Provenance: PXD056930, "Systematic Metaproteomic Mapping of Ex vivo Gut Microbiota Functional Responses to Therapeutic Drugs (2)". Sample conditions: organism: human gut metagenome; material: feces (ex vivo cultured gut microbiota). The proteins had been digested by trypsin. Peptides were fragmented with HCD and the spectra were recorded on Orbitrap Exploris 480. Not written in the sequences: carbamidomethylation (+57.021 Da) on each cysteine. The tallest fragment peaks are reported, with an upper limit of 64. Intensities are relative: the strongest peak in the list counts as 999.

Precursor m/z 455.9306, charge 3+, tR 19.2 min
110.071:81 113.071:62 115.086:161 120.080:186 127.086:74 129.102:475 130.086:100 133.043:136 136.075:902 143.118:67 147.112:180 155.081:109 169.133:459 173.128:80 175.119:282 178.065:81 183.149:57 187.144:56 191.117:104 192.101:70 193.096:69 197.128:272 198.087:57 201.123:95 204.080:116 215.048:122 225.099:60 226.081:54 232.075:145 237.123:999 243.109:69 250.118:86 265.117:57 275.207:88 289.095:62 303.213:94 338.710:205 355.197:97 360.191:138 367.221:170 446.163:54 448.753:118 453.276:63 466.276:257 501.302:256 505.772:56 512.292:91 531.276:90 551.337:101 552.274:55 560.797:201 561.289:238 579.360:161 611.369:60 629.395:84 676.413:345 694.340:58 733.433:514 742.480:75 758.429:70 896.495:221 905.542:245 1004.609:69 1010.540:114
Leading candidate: TYPVYLKPEKK
Posterior probability: 99%
Modifications: none
Elemental formula: C66H104N14O17
Mass error: -0.3 ppm
Share of listed intensity explained: 38%
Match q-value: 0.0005
Neutral mass: 1364.770 Da
Residues whose order the peaks leave open: T1-Y2, P8-E9
Fragment annotation: 237.123 [a2], 136.075 [Imm-Y], 129.102 [y1-H2O], 501.302 [y4], 905.542 [y7], 147.112 [y1], 360.191 [internal YPV], 551.337 [y9(2+)], 130.086 [y1-NH3], 355.197 [internal KPE], 275.207 [y2], 629.395 [y5], 742.480 [y6], 1004.609 [y8], 453.276 [y7(2+)], 265.117 [b2]